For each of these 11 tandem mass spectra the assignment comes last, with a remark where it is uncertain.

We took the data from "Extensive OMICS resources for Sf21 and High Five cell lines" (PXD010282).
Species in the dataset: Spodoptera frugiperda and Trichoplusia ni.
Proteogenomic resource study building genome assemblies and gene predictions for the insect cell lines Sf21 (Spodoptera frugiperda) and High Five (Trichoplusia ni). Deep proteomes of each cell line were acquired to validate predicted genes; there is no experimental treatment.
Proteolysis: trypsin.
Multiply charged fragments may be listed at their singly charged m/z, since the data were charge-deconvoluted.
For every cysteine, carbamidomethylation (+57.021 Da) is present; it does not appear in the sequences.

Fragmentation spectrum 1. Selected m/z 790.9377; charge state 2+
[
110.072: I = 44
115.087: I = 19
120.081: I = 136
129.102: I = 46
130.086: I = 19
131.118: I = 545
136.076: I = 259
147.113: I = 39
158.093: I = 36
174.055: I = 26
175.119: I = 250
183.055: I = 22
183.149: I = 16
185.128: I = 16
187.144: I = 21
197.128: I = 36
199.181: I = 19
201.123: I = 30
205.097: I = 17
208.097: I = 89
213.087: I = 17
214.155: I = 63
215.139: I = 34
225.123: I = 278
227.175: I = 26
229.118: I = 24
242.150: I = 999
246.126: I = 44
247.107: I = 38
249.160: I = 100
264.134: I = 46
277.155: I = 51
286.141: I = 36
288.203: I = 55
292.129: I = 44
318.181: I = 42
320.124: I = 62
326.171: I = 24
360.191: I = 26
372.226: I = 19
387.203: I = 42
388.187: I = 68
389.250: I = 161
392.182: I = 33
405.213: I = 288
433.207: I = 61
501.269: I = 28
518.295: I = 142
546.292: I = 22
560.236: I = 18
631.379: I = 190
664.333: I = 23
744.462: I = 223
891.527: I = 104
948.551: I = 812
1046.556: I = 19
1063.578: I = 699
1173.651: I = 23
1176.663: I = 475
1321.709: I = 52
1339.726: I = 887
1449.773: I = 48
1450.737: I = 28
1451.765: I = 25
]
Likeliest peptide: LQYLDGFLLETLR
ID confidence: confident
Peak identities:
120.081  F immonium
136.076  Y immonium
158.093  y1-NH3
175.119  y1
187.144  int(TL-CO)
197.128  int(TL-H2O)
199.181  int(LL-CO)
201.123  int(LD-CO)
205.097  int(GF)
214.155  a2
215.139  int(TL)
225.123  b2-NH3
227.175  int(LL)
229.118  int(LD)
242.150  b2
249.160  int(YL-CO)
264.134  int(QY-CO)
277.155  int(YL)
286.141  int(LDG)
288.203  y2
292.129  int(QY)
318.181  int(GFL)
320.124  int(DGF)
372.226  y3-NH3
387.203  b3-H2O
388.187  b3-NH3
389.250  y3
392.182  int(YLD)
405.213  b3
433.207  int(LDGF)
501.269  b4-NH3
518.295  b4
631.379  y5
744.462  y6
891.527  y7
948.551  y8
1046.556  b9-NH3
1063.578  b9
1176.663  y10
1321.709  y11-H2O
1339.726  y11
1449.773  y12-H2O

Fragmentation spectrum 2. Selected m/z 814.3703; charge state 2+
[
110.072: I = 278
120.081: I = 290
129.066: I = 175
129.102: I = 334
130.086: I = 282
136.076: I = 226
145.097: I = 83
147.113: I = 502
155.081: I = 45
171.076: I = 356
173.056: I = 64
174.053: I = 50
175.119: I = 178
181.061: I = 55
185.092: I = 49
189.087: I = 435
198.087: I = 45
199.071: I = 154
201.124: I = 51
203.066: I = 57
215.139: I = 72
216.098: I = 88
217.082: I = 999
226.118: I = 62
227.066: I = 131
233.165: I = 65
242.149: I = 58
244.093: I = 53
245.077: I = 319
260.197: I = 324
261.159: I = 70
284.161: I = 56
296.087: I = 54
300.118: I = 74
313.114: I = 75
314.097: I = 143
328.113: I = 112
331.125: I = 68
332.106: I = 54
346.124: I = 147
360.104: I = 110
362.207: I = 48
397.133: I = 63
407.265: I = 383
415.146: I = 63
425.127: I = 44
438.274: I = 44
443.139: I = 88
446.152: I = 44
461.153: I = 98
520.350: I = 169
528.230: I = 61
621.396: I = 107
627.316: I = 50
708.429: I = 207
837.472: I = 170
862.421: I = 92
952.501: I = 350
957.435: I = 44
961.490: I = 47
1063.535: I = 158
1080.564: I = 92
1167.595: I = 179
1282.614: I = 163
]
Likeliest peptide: TDEDSQDESTLFLK
ID confidence: confident
Peak identities:
120.081  F immonium
129.102  y1-H2O
130.086  y1-NH3
147.113  y1
189.087  a2
198.087  int(SQ-H2O)
199.071  b2-H2O
203.066  int(DS)
215.139  int(TL)
216.098  int(SQ)
217.082  b2
227.066  int(DE-H2O)
233.165  int(LF-CO)
244.093  int(QD)
245.077  int(DE)
260.197  y2
261.159  int(LF)
313.114  int(DSQ-H2O)
314.097  int(EDS-H2O)
328.113  b3-H2O
331.125  int(DSQ)
332.106  int(EDS)
346.124  b3
360.104  int(DED)
362.207  int(TLF)
407.265  y3
443.139  b4-H2O
446.152  int(DSQD)
461.153  b4
520.350  y4
621.396  y5
708.429  y6
837.472  y7
952.501  y8
1063.535  y9-NH3
1080.564  y9
1167.595  y10
1282.614  y11

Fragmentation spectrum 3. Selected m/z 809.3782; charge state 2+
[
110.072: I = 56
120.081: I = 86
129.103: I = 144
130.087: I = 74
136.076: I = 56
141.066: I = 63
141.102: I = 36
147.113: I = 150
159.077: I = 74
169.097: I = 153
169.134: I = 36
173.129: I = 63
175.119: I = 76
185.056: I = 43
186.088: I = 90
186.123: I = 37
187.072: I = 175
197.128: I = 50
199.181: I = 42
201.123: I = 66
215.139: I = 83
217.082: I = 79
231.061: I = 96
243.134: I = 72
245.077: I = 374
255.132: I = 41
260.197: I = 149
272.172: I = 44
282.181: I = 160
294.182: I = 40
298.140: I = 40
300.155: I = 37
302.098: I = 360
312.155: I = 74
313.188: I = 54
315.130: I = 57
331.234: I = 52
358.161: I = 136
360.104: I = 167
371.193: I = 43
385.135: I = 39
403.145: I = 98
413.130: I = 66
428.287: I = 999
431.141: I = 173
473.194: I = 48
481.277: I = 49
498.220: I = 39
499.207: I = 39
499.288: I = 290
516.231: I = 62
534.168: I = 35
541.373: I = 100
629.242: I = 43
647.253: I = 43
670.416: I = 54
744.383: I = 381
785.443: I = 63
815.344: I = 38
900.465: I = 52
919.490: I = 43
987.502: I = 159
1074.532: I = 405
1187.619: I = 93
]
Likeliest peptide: ADDELSSDDELPALK
ID confidence: confident
Peak identities:
129.103  y1-H2O
130.087  y1-NH3
141.102  int(PA-CO)
147.113  y1
159.077  a2
169.097  int(PA)
173.129  int(LS-CO)
187.072  b2
201.123  int(LS)
215.139  int(EL-CO)
217.082  int(DE-CO)
231.061  int(DD)
243.134  int(EL)
245.077  int(DE)
260.197  y2
282.181  int(LPA)
302.098  b3
331.234  y3
358.161  int(DEL)
360.104  int(DDE)
403.145  a4
413.130  b4-H2O
428.287  y4
431.141  b4
541.373  y5
670.416  y6
785.443  y7
900.465  y8
987.502  y9
1074.532  y10
1187.619  y11

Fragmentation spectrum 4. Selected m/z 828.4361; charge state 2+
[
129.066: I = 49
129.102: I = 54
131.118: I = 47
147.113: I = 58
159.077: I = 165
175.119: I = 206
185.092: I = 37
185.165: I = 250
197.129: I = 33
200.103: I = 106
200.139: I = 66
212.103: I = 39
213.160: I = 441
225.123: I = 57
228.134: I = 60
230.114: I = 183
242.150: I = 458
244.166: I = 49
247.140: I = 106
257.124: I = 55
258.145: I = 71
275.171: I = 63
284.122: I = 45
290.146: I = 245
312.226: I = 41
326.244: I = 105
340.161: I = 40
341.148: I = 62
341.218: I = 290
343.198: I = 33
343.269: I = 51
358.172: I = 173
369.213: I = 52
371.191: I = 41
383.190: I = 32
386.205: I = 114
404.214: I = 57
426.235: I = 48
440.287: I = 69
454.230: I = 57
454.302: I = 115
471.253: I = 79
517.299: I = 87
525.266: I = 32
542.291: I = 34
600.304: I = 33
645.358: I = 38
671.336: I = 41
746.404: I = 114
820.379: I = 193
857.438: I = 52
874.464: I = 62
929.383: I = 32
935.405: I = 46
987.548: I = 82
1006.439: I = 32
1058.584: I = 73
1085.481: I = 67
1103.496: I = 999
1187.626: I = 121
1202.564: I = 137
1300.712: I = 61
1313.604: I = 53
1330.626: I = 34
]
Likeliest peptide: IVIQVPADTSQVDDR
ID confidence: confident
Peak identities:
175.119  y1
185.165  a2
197.129  int(VP)
200.139  int(QV-CO)
213.160  b2
228.134  int(QV)
242.150  int(IQ)
284.122  int(PAD)
290.146  y2
326.244  b3
341.218  int(VIQ)
383.190  int(VPAD)
440.287  int(VIQV)
454.302  b4
820.379  y7
935.405  y8
1006.439  y9
1085.481  y10-H2O
1103.496  y10
1202.564  y11
1313.604  y12-NH3
1330.626  y12

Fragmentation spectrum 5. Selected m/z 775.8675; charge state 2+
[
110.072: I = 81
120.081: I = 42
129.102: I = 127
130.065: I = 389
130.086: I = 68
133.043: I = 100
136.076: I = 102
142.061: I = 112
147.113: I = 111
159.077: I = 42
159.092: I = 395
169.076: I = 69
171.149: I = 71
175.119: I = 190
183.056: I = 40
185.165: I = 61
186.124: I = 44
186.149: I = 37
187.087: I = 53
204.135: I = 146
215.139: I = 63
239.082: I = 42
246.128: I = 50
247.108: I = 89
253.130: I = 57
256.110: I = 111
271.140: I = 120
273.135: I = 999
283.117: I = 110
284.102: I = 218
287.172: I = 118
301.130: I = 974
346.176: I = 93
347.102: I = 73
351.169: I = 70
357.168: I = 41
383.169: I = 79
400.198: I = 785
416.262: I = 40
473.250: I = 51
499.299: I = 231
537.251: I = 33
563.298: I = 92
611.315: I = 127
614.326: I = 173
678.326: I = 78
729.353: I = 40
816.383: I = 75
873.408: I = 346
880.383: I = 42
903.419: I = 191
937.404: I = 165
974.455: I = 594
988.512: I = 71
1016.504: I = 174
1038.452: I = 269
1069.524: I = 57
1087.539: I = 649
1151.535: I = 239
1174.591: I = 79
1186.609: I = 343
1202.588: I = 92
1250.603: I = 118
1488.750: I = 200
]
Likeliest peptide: NWVITGSDDM[Oxidation]QIR
ID confidence: confident
Peak identities:
159.077  int(TG)
159.092  W immonium
175.119  y1
215.139  int(IT)
273.135  a2
283.117  b2-H2O
284.102  b2-NH3
301.130  b2
383.169  b3-NH3
400.198  b3
416.262  y3
499.299  y4-CH4SO
563.298  y4
614.326  b5
678.326  y5
729.353  y6-CH4SO
816.383  y7-CH4SO
873.408  b8
880.383  y7
937.404  y8
974.455  y9-CH4SO
1038.452  y9
1087.539  y10-CH4SO
1151.535  y10
1186.609  y11-CH4SO
1250.603  y11

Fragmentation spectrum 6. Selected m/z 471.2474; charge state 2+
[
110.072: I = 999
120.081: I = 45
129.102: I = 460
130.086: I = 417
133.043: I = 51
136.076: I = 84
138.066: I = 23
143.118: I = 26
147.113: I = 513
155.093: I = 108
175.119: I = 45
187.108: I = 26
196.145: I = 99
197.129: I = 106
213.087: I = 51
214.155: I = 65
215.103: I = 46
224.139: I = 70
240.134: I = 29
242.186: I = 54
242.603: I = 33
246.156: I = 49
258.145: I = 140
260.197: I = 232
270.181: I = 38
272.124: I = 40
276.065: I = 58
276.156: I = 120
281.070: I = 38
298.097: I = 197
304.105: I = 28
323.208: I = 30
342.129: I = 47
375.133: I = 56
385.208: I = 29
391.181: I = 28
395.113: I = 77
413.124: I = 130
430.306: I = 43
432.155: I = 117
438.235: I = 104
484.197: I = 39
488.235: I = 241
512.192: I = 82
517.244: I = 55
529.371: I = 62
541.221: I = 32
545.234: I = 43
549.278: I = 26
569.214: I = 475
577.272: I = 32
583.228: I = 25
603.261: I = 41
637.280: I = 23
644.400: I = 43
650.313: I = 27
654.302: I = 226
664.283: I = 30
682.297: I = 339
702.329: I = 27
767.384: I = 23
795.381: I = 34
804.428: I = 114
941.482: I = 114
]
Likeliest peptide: HCDVGILK
ID confidence: confident
Peak identities:
110.072  H immonium
129.102  y1-H2O
130.086  y1-NH3
133.043  C(cam) immonium
147.113  y1
187.108  int(DV-CO)
215.103  int(DV)
242.186  y2-H2O
260.197  y2
270.181  int(VGI)
272.124  int(DVG)
276.065  int(CD)
298.097  b2
375.133  int(CDV)
385.208  int(DVGI)
395.113  b3-H2O
413.124  b3
430.306  y4
432.155  int(CDVG)
484.197  a4
512.192  b4
529.371  y5
541.221  a5
569.214  b5
644.400  y6
654.302  a6
664.283  b6-H2O
682.297  b6
767.384  a7
795.381  b7
804.428  y7
941.482  precursor

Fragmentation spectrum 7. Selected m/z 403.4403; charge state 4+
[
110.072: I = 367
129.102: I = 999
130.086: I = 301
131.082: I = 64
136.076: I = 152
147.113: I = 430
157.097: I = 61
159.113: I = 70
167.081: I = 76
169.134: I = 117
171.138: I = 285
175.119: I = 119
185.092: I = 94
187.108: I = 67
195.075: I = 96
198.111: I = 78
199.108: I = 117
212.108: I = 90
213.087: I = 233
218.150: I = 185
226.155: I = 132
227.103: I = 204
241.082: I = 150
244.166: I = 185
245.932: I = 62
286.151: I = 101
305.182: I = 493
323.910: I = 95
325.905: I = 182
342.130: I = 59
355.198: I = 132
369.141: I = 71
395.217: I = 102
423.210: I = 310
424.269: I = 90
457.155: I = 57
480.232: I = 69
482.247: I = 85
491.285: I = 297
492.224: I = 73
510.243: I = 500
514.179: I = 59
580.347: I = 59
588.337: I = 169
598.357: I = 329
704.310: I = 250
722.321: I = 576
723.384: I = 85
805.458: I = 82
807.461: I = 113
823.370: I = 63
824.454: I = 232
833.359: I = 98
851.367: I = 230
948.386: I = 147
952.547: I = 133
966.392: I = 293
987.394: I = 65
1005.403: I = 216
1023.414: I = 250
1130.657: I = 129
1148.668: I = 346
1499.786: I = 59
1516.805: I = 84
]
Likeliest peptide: REHSPDEDGPSVSAK
ID confidence: confident
Peak identities:
110.072  H immonium
129.102  y1-H2O
130.086  y1-NH3
147.113  y1
157.097  int(SP-CO)
159.113  int(SV-CO)
167.081  int(SP-H2O)
185.092  int(SP)
187.108  int(SV)
212.108  b3^2
213.087  int(PD)
218.150  y2
286.151  b2
305.182  y3
342.130  int(PDE)
395.217  a3
423.210  b3
457.155  int(PDED)
482.247  a4
491.285  y5
510.243  b4
514.179  int(PDEDG)
588.337  y6
704.310  b6-H2O
722.321  b6
823.370  a7
833.359  b7-H2O
851.367  b7
948.386  b8-H2O
966.392  b8
1005.403  b9-H2O
1023.414  b9

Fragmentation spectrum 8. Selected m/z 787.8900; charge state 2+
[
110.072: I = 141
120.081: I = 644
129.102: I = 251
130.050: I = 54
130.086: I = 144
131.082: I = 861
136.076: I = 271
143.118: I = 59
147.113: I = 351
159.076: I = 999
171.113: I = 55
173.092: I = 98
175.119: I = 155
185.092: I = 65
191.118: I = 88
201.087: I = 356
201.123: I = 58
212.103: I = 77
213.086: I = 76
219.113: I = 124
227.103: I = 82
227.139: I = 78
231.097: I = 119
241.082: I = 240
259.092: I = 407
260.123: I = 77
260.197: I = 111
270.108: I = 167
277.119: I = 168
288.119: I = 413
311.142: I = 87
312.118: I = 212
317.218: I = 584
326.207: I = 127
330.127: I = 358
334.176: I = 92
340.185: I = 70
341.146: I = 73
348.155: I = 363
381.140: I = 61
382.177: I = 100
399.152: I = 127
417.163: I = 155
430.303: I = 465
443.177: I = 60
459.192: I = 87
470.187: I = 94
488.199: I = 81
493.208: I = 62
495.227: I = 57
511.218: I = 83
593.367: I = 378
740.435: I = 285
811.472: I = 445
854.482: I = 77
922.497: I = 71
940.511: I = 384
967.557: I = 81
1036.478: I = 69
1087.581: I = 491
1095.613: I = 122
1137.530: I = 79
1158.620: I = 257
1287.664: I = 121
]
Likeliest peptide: SAEEAFEAFYLGLK
ID confidence: confident
Peak identities:
120.081  F immonium
129.102  y1-H2O
130.086  y1-NH3
131.082  a2
136.076  Y immonium
143.118  int(LG-CO)
147.113  y1
159.076  b2
171.113  int(LG)
173.092  int(AE-CO)
191.118  int(AF-CO)
201.087  int(AE)
219.113  int(AF)
231.097  int(EE-CO)
241.082  int(EE-H2O)
259.092  int(EE)
260.123  a3
260.197  y2
270.108  b3-H2O
277.119  int(FE)
288.119  b3
311.142  int(FY)
312.118  int(AEE-H2O)
317.218  y3
330.127  int(AEE)
334.176  int(YLG)
348.155  int(EAF)
382.177  int(AFY)
399.152  b4-H2O
417.163  b4
430.303  y4
470.187  b5-H2O
488.199  b5
495.227  int(FEAF)
511.218  int(EAFY)
593.367  y5
740.435  y6
811.472  y7
922.497  y8-H2O
940.511  y8
1087.581  y9
1158.620  y10
1287.664  y11

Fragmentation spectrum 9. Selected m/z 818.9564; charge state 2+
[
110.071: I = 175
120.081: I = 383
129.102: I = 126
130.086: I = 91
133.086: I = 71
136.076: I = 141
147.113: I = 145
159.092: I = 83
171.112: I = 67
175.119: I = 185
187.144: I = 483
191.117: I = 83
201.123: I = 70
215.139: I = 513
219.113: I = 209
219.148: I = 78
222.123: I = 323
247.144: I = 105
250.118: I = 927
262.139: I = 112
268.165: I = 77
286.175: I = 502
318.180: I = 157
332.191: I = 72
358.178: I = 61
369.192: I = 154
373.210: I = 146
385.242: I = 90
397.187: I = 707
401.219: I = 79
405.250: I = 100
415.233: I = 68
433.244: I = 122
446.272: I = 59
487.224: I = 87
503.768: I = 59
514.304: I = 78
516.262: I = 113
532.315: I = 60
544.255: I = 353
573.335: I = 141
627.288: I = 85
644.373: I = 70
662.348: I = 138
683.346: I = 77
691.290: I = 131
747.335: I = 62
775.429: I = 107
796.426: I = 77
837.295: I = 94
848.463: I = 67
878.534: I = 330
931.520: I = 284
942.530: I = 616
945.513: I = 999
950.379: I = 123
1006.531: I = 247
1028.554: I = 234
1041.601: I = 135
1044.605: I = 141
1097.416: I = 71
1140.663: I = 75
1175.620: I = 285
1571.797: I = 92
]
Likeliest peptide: TLAFVVPM[Oxidation]LEM[Oxidation]LIK
ID confidence: tentative
Lower-ranked matches: TLAFVVPM[Oxidation]IEM[Oxidation]LLK - tentative
These differ only by I and L, which have the same mass.
Peak identities, taking the likeliest candidate:
120.081  F immonium
129.102  y1-H2O
130.086  y1-NH3
147.113  y1
187.144  a2
215.139  b2
268.165  b3-H2O
286.175  b3
318.180  int(AFV)
358.178  int(PM[Oxidation]L)
405.250  a4
415.233  b4-H2O
433.244  b4
487.224  int(PM[Oxidation]LE)
503.768  y8^2
514.304  b5-H2O
532.315  b5
747.335  int(PM[Oxidation]LEM[Oxidation]L)
942.530  y8-CH4SO
1006.531  y8
1041.601  y9-CH4SO
1140.663  y10-CH4SO

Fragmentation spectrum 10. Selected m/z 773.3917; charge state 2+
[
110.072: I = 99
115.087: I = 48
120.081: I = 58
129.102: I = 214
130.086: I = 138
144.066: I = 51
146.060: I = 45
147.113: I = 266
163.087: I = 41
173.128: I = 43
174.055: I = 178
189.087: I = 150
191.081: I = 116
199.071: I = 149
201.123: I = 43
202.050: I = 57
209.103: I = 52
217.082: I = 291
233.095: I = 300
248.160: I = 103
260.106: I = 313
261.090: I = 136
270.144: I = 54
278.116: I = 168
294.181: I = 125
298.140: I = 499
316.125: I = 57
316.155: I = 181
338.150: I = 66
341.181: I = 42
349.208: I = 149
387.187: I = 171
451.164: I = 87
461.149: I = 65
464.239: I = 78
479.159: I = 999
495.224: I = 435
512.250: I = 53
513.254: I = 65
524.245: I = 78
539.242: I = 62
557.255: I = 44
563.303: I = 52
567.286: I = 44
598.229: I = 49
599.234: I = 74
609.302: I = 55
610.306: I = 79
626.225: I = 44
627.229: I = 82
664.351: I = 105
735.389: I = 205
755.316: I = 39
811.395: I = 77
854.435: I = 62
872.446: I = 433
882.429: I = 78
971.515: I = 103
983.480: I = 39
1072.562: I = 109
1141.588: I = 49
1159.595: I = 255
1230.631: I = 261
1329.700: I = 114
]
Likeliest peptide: DTVASTVHATVDTTK
ID confidence: confident
Peak identities:
110.072  H immonium
129.102  y1-H2O
130.086  y1-NH3
147.113  y1
173.128  int(TV-CO)
189.087  a2
199.071  b2-H2O
201.123  int(TV)
209.103  int(HA)
217.082  b2
248.160  y2
298.140  b3-H2O
349.208  y3
387.187  b4
464.239  y4
557.255  b6-H2O
563.303  y5
664.351  y6
735.389  y7
811.395  b8
854.435  y8-H2O
872.446  y8
882.429  b9
971.515  y9
983.480  b10
1072.562  y10
1141.588  y11-H2O
1159.595  y11
1230.631  y12
1329.700  y13

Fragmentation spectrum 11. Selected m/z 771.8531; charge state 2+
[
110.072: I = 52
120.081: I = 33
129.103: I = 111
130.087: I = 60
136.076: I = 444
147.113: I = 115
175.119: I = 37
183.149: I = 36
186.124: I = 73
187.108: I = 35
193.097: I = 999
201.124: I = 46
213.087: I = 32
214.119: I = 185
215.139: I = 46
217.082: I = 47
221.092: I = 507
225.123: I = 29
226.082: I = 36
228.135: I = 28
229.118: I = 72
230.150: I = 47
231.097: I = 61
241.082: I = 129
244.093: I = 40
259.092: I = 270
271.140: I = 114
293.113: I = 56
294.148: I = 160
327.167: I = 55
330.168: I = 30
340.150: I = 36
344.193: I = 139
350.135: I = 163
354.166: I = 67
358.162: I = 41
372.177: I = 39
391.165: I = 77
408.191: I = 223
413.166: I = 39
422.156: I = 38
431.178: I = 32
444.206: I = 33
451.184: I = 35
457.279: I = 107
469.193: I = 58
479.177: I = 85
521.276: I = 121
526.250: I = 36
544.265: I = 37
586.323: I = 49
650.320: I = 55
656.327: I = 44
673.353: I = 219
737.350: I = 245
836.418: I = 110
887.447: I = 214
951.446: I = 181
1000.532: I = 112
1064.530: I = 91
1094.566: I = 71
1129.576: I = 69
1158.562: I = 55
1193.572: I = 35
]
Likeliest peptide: GYEELDVSELNM[Oxidation]K
ID confidence: confident
Peak identities:
129.103  y1-H2O
130.087  y1-NH3
136.076  Y immonium
147.113  y1
187.108  int(VS)
193.097  a2
201.124  int(LD-CO)
217.082  int(SE)
221.092  b2
228.135  int(LN)
229.118  int(LD)
230.150  y2-CH4SO
231.097  int(EE-CO)
241.082  int(EE-H2O)
259.092  int(EE)
293.113  int(YE)
294.148  y2
330.168  int(SEL)
340.150  int(ELD-H2O)
344.193  y3-CH4SO
350.135  b3
354.166  int(EEL-H2O)
358.162  int(ELD)
372.177  int(EEL)
391.165  y3-NH3
408.191  y3
422.156  int(YEE)
431.178  int(DVSE)
444.206  int(SELN)
451.184  a4
457.279  y4-CH4SO
479.177  b4
521.276  y4
586.323  y5-CH4SO
650.320  y5
673.353  y6-CH4SO
737.350  y6
836.418  y7
887.447  y8-CH4SO
951.446  y8
1000.532  y9-CH4SO
1064.530  y9
1129.576  y10-CH4SO
1193.572  y10